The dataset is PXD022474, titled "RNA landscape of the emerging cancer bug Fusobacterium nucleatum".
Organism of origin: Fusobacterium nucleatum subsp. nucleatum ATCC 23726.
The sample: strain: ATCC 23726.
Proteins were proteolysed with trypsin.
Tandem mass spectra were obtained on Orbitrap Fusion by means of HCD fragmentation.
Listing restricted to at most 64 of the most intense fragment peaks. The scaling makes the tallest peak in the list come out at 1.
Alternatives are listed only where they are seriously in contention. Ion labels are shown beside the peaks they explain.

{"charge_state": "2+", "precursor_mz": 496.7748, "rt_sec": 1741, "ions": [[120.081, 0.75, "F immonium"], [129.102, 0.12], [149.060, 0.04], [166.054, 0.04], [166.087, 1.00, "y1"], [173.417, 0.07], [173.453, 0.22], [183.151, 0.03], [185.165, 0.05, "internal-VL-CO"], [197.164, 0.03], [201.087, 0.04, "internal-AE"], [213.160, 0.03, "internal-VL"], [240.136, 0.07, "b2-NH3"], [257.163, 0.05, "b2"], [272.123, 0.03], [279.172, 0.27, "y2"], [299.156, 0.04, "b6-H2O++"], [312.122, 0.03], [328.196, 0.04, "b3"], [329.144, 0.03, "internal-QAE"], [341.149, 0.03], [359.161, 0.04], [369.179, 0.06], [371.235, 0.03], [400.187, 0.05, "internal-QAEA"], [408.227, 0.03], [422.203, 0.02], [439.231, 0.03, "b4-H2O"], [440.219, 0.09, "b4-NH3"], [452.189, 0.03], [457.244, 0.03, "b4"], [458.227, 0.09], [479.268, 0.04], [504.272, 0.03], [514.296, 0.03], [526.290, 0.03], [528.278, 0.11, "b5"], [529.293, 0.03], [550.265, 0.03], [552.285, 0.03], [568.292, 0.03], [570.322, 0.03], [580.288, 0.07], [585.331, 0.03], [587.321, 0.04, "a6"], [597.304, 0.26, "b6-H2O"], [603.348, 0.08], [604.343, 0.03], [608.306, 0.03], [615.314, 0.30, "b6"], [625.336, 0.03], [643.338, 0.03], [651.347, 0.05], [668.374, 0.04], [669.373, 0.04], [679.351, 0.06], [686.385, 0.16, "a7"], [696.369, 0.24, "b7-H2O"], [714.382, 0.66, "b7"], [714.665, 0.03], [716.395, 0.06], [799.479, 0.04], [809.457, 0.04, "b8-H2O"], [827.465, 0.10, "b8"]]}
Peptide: KQAEASVLF [99%]
Precursor mass error: +1.2 ppm
Matched intensity: 71%
Species: Fusobacterium nucleatum
Neutral mass: 991.535 Da
Order not shown by the fragments: K1-Q2